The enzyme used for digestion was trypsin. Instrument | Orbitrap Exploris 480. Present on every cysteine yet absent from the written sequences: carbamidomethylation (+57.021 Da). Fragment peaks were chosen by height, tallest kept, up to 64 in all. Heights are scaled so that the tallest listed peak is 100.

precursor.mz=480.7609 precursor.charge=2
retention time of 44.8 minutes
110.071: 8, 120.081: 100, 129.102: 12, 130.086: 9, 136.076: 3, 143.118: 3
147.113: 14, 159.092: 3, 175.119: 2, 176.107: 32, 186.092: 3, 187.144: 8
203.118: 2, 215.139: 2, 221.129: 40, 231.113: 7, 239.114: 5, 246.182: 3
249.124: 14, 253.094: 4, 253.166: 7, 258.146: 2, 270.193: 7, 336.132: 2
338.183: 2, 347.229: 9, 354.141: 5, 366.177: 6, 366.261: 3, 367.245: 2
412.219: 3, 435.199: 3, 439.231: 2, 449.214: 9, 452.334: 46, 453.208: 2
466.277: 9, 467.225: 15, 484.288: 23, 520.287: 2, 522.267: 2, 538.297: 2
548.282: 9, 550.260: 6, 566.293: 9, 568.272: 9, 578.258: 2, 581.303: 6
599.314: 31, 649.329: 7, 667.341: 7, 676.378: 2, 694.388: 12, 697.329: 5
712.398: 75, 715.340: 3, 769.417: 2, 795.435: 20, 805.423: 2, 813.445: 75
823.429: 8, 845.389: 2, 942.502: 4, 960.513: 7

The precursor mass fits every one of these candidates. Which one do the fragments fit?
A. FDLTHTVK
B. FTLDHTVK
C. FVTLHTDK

The answer is FTLDHTVK, option B. Matched b and y ions by option: 6 for A, 9 for B and 2 for C.

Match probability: 0.99
Peak identities:
- y1, 147.113
- y2, 246.182
- y3, 347.229
- y4, 484.288
- y5, 599.314
- y6, 712.398
- y7, 813.445
- b2, 249.124
- b6, 715.340
- y1-H2O, 129.102
- y1-NH3, 130.086
- y4-H2O, 466.277
- y5-H2O, 581.303
- y6-H2O, 694.388
- y7-H2O, 795.435
- b2-H2O, 231.113
- b6-H2O, 697.329
- a2, 221.129
- precursor, 960.513
- internal-TL-CO, 187.144
- internal-TL, 215.139
- internal-HT, 239.114
- internal-DH, 253.094
- internal-DHT-H2O, 336.132
- internal-HTV, 338.183
- internal-DHT, 354.141
- internal-LDH, 366.177
- internal-DHTV, 453.208
- internal-TLDH, 467.225
- Imm-H, 110.071
- Imm-F, 120.081